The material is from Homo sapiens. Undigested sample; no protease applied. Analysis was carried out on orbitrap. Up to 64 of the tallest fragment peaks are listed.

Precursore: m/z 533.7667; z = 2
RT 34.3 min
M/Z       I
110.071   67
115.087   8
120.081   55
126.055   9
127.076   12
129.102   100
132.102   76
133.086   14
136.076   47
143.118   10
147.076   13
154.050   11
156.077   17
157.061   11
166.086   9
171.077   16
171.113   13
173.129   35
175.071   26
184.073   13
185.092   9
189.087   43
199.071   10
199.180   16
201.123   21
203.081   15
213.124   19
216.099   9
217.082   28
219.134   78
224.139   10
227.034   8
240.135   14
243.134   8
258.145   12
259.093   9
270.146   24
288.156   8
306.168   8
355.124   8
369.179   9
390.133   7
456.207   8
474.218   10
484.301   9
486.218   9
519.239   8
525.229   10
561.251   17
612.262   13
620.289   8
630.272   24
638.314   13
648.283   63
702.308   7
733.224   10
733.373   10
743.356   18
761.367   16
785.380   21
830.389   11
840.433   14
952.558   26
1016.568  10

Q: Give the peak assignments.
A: 132.102 [y1 +L], 219.134 [y2 +S], 306.168 [y3 +S], 258.145 [b2 +KE], 474.218 [b4 +ES], 561.251 [b5 +S], 648.283 [b6 +S], 761.367 [b7 +I], 201.123 [y2-H2O], 288.156 [y3-H2O], 240.135 [b2-H2O], 369.179 [b3-H2O], 456.207 [b4-H2O], 630.272 [b6-H2O], 743.356 [b7-H2O], 830.389 [b8-H2O], 620.289 [a6], 733.373 [a7]

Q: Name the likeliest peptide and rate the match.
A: KEESSSISSL (99%)

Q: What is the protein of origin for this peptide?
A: TATA element modulatory factor (TMF1, P82094), residues 490 to 499.

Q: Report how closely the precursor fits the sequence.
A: The theoretical value, m/z 533.7668, yields a relative error of -0.1 ppm.

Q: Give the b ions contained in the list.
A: b2, b4, b5, b6 and b7.

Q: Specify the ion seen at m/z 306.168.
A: That peak, m/z 306.168, is y3: the last 3 residues (SSL), charge 1+.